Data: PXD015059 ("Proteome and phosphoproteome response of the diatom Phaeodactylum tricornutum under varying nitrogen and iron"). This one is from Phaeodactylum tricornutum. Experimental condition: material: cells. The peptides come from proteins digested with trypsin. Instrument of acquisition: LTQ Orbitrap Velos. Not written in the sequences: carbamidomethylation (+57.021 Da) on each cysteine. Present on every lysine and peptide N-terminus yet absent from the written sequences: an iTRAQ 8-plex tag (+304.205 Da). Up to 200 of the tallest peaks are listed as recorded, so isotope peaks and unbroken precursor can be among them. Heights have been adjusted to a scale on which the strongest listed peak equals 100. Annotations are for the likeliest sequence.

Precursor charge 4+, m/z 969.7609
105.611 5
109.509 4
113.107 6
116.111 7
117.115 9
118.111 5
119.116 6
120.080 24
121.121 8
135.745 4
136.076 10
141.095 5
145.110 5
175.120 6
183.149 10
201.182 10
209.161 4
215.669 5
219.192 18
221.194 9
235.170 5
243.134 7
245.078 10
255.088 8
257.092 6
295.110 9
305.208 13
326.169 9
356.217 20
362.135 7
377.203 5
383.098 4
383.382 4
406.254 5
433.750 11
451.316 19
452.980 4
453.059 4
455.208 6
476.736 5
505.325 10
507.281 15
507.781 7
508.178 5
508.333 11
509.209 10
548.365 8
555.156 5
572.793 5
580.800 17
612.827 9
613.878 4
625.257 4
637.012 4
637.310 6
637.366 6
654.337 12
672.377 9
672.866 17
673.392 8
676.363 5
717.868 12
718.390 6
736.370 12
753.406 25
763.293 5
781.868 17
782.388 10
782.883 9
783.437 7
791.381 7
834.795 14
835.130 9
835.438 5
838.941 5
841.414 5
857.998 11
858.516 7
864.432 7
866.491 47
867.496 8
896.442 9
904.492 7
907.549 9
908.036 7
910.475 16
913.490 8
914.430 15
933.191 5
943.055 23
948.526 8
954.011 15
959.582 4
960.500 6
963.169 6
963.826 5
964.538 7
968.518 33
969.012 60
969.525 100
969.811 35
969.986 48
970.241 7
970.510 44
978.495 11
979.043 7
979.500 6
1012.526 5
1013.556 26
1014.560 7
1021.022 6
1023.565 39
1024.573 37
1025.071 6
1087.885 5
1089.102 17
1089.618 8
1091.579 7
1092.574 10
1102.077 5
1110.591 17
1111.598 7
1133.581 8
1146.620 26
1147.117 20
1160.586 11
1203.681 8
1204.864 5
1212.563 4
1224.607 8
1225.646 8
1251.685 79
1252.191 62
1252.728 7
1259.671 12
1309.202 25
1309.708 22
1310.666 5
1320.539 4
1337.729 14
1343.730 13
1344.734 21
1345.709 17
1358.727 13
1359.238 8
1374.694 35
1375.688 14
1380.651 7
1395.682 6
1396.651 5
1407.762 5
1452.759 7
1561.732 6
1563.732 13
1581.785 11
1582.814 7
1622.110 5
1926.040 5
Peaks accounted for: 451.32 y1 +K; 508.33 y2 +G; 913.49 y5 +EFE; 673.39 y6++ +K; 858.00 y9++ +QQL; 907.55 y10++ +V; 943.06 y11++ +A; 1089.10 y13++ +EY; 1146.62 y14++ +D; 1251.69 y16++ +PI; 834.80 y16+++; 1309.20 y17++ +D; 1358.73 y18++ +V; 654.34 b3 +GYE; 753.41 b4 +V; 866.49 b5 +L; 1013.56 b6 +F; 1160.59 b7 +M[+15.9949]; 1259.67 b8 +V; 1374.69 b9 +D; 507.28 b2-H2O; 326.17 internal-DPI; 362.14 internal-M[+15.9949]VD; 136.08 Y immonium; 113.11 reporter ion; 116.11 reporter ion; 117.12 reporter ion; 118.11 reporter ion; 119.12 reporter ion; 121.12 reporter ion; 835.13 y16+++ isotope; 867.50 b5 isotope; 1014.56 b6 isotope; 1147.12 y14++ isotope; 1252.19 y16++ isotope; 1309.71 y17++ isotope; 1359.24 y18++ isotope; 1375.69 b9 isotope
Assignment: GYEVLFM[+15.9949]VDPIDEYAVQQLKEFEGK
Assignment confidence: firm, 99%
Other contenders: nothing close
PTMs: oxidation on M7 | Theoretical neutral mass: 3875.0471 Da | Mass error: -8.4 ppm | Explained intensity: 34% | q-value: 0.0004 | Protein: Heat shock protein 90 (Q5DK78) | Location: 469-493 | Protein's organism: Phaeodactylum tricornutum